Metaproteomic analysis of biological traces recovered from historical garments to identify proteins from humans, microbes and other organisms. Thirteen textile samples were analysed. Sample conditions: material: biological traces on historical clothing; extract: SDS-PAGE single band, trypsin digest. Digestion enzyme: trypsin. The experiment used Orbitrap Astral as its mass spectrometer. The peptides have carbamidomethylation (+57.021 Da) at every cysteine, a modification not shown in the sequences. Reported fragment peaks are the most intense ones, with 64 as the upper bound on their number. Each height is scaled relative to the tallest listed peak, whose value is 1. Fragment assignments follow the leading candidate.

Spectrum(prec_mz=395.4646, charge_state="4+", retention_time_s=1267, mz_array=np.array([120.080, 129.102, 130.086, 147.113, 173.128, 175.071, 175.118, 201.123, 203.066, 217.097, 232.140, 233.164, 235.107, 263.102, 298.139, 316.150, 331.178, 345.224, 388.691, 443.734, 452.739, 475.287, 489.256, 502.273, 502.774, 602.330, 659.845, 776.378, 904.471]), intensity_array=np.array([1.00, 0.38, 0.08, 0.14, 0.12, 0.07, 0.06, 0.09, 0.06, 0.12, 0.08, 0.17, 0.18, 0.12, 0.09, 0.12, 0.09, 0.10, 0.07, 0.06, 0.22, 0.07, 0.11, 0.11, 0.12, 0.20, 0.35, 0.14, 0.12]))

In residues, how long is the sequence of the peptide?
Residues: 14.

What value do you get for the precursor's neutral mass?
1577.829 Da. Working: subtract the proton mass 1.00728 from the m/z, then multiply by 4.

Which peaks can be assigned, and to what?
y1: 147.11
y4: 475.29
y6(2+): 331.18
y7: 776.38
y7(2+): 388.69
y8: 904.47
y8(2+): 452.74
y9(2+): 502.27
y11(2+): 602.33
y12(2+): 659.85
y13(3+): 489.26
y1-H2O: 129.10
y1-NH3: 130.09
y8-H2O(2+): 443.73
a2: 233.16
internal SL-CO: 173.13
internal DS-CO: 175.07
internal SL: 201.12
internal DS: 203.07
internal FD-CO: 235.11
internal FD: 263.10
internal DSL-H2O: 298.14
internal DSL: 316.15
immonium F: 120.08
y9(2+)+i: 502.77

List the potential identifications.
LFDSLVKDGEKAEK
Match confidence: near certain, 99%

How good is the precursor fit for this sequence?
Theoretical m/z 395.4648; mass error -0.5 ppm.

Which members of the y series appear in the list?
y1, y4, y6, y7, y8, y9, y11, y12 and y13.